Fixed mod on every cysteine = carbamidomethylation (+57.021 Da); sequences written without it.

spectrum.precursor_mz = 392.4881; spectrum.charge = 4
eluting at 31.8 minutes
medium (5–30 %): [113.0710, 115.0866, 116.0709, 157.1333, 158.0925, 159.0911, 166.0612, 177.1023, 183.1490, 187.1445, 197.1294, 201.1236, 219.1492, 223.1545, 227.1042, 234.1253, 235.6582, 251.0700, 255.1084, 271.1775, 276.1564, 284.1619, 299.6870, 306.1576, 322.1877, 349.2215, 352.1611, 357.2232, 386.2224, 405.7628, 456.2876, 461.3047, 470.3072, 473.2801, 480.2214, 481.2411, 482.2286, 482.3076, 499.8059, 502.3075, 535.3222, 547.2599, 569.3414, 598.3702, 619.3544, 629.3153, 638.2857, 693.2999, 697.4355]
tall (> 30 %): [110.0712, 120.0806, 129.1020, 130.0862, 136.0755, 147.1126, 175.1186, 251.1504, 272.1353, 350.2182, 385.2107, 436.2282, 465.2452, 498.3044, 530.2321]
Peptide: DRLLASTLVHSVKK
Match probability: 99%
Modifications: none
Molecular formula: C69H123N21O20
Matched intensity: 38%
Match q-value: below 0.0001
Precursor neutral mass: 1565.923 Da
Residues whose order the peaks leave open: D1-R2, S11-K13
Annotation: Imm-H = 110.0712, y1-H2O+ = 129.1020, y1-NH3+ = 130.0862, y1+ = 147.1126, b2-NH3+ = 255.1084, b2+ = 272.1353, y5++ = 299.6870, y6++ = 349.2215, internal LVH = 350.2182, y7++ = 405.7628, y8++ = 456.2876, y4+ = 461.3047, a4+ = 470.3072, b4+ = 498.3044, y9++ = 499.8059, y10++ = 535.3222, b5+ = 569.3414, y5+ = 598.3702, y6+ = 697.4355

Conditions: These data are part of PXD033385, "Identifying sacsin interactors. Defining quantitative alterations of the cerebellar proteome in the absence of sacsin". Organisms in this study: Homo sapiens and Mus musculus. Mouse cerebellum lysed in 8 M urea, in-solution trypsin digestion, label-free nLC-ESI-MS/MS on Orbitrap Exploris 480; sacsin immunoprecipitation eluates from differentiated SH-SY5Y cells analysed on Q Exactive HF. Sample details: strain: C57BL/6; material: cerebellum; genotype: Sacs knockout; extract: whole tissue lysate (8 M urea); method: Orbitrap Exploris 480. The protease here was trypsin. Peptides were fragmented with HCD.